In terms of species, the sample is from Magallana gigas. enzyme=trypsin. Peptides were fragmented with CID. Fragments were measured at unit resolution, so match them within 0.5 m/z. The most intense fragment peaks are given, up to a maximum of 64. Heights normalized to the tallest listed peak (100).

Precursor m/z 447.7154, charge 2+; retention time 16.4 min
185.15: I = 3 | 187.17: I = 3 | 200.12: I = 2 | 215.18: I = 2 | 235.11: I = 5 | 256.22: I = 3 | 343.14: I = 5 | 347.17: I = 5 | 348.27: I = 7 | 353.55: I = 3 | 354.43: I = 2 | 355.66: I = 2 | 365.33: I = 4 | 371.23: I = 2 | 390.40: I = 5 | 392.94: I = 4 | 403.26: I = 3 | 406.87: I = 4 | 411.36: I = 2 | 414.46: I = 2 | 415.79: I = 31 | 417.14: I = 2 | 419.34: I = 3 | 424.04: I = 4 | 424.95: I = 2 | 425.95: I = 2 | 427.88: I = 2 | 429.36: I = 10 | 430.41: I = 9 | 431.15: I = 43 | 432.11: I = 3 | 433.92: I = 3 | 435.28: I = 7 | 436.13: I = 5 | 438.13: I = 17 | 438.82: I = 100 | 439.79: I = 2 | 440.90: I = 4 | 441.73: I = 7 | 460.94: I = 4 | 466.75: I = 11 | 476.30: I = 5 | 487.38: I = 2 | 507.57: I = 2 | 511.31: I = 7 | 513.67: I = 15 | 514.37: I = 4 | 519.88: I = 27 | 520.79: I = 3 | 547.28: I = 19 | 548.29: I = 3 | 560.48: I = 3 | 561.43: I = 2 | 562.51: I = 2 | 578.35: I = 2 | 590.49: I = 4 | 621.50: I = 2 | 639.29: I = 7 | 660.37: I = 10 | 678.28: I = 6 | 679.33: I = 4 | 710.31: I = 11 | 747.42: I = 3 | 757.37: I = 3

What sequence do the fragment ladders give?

Precursor m/z 447.7154 at 2+ works out to 893.416 Da neutral mass.

We read the y series from the C-terminus, starting from water plus a proton (19.018):
y 347.17: +328.15 = an unresolved gap
y 476.30: +129.13 = E
y 547.28: +70.98 = A
y 660.37: +113.09 = L/I
y 747.42: +87.05 = S
Subtract the last y ion from the whole peptide (MH+): 147.00 = maybe F, or M(+15.99)

Stepping through the b ions from the N-terminus, beginning from a proton (1.007):
b2 235.11: +234.10 = a gap (could be A + Y, or F + S, or H + P, or M(+15.99) + S, in either order)
b3 348.27: +113.16 = L/I

What the steps support is {147.00}SLAE{328.15}; they leave the rest open. L is written for L/I.

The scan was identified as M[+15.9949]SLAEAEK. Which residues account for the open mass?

- M[+15.9949]: calculated 147.035, observed 147.00
- AEK: calculated 328.175, observed 328.15
The peptide's calculated mass is 893.416 Da.

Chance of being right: 99%
Explained peaks: {"parent-H2O^2": 438.82, "y5": 547.28, "y6": 660.37, "b3": 348.27, "y4": 476.30, "y3": 347.17, "b2": 235.11, "y7": 747.42}